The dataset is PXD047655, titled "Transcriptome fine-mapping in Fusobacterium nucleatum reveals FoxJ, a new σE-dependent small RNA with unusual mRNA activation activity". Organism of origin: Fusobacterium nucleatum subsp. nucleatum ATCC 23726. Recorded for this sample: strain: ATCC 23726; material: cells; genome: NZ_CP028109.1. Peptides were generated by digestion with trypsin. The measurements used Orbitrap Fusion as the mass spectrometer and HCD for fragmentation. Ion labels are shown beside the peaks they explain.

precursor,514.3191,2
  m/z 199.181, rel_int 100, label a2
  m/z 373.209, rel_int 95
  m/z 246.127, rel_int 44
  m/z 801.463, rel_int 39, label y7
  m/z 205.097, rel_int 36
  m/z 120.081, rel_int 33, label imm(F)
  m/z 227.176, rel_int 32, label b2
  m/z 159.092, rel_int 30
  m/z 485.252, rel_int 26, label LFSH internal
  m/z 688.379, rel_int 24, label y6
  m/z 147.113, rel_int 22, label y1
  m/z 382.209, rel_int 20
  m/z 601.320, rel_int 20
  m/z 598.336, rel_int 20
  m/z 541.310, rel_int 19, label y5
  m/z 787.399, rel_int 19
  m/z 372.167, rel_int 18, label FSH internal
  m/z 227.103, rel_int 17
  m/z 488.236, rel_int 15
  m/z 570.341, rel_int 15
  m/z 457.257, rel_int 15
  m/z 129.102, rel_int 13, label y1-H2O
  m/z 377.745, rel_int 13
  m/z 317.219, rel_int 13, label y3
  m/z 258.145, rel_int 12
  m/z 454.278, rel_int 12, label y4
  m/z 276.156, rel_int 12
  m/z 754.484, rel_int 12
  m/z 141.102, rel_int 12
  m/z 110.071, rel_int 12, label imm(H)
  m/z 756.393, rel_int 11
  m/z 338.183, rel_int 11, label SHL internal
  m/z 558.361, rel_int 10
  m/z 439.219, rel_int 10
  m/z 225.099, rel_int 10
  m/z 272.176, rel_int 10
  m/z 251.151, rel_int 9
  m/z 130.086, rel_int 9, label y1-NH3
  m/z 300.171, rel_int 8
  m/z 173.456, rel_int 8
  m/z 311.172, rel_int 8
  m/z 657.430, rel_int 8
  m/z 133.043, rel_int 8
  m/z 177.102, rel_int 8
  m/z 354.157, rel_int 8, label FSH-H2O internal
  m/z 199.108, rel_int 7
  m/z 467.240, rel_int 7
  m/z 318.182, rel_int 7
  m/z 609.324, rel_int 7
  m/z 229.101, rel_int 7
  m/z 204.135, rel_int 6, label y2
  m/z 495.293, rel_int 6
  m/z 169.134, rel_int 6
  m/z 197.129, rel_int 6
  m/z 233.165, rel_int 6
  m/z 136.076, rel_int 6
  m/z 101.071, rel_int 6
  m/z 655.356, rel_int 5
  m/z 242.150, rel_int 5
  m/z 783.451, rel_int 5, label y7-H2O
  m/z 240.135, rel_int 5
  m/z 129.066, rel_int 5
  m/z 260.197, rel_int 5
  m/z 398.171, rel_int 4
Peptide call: LILFSHLGK
P(correct): 0.99
Modifications: none
Molecular formula: C50H82N12O11
Monoisotopic mass: 1026.6226 Da
Mass error: +1.0 ppm
Cleavages seen: 7 of 8
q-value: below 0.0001
From protein: Phosphoglycerate kinase (pgk, Q8RFN7)
Species: Fusobacterium nucleatum
Order taken from the database: none